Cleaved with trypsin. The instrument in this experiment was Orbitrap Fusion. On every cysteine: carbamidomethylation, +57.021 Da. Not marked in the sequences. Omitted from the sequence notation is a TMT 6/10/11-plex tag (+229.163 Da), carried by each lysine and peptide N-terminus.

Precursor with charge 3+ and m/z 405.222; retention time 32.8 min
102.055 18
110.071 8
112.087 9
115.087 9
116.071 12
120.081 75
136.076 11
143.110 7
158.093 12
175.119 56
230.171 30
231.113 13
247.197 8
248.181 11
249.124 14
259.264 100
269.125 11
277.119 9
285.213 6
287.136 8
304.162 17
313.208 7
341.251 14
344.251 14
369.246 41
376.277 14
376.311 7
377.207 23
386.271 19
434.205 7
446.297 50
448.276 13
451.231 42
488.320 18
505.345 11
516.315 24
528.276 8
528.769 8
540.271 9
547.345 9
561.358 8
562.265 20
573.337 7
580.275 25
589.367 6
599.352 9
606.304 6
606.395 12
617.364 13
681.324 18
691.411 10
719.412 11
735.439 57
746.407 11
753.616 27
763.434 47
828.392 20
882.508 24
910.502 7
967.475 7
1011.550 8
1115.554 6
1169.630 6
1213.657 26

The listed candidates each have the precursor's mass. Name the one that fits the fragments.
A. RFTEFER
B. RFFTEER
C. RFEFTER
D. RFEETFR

A

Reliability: very strong
Explained peaks:
- F immonium, 120.08
- a4, 735.44
- y1, 175.12
- b4, 763.43
- y3, 451.23
- intact tag, 230.17
- p, 1213.66
- y4, 580.28
- a5, 882.51
- b2-NH3, 516.32
- y6, 828.39
- y4-H2O, 562.27
- b1, 386.27
- y5, 681.32
- E immonium, 102.06
- y2, 304.16
- b3-NH3, 617.36
- y1-NH3, 158.09
- a3, 606.40
- a2, 505.35
- b4-NH3, 746.41
- R-NH3 immonium, 112.09
- y2-NH3, 287.14
- y3-NH3, 434.21
- b5, 910.50